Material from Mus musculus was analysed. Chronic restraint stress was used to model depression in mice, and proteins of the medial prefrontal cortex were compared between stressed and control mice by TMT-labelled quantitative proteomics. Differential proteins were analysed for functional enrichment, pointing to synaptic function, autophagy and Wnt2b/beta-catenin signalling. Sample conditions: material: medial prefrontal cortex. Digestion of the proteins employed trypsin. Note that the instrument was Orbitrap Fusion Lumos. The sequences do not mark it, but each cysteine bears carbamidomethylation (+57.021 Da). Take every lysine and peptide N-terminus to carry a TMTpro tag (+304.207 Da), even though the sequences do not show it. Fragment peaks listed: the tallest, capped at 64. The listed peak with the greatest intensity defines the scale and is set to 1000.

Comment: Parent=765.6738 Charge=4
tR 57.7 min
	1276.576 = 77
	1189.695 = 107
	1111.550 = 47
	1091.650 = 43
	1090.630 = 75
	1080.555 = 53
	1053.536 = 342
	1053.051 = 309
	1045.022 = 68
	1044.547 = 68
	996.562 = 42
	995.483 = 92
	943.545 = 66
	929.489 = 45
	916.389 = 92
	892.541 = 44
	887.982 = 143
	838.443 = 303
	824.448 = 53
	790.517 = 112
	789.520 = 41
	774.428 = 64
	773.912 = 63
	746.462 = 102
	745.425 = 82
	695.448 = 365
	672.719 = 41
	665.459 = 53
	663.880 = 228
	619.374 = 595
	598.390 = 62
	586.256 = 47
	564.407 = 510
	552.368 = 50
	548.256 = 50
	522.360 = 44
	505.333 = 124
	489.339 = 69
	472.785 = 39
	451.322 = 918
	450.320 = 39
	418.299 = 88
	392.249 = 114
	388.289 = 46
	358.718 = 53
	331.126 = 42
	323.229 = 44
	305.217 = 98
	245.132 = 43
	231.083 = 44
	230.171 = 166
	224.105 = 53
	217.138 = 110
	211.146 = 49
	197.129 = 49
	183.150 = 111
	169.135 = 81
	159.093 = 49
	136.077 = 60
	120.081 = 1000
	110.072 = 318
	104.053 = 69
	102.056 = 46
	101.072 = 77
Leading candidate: SINPLGGFVHYGEVTNDFIMLK
Match probability: 99%
Modified residues: only the fixed ones
Monoisotopic mass: 3058.6447 Da
Bonds covered: 14 of 21
Measured neutral mass: 3058.666 Da
Stretches of unproven order: P4-G7, Y11-G12, T15-D17, F18-I19
Fragment annotation: 102.056 -> immonium E | 104.053 -> immonium M | 110.072 -> immonium H | 120.081 -> immonium F | 136.077 -> immonium Y | 183.150 -> int PL-CO | 211.146 -> int PL | 217.138 -> int IM-CO | 245.132 -> int IM | 305.217 -> whole tag | 331.126 -> int TND | 392.249 -> b(1) | 451.322 -> y(1) | 505.333 -> b(2) | 564.407 -> y(2) | 619.374 -> b(3) | 663.880 -> b(10)²⁺ | 695.448 -> y(3) | 773.912 -> b(12)²⁺ | 790.517 -> y(4)-H2O | 838.443 -> b(13)²⁺ | 887.982 -> b(14)²⁺ | 929.489 -> b(15)-H2O²⁺ | 943.545 -> b(7) | 1053.051 -> b(17)²⁺ | 1090.630 -> b(8) | 1189.695 -> b(9)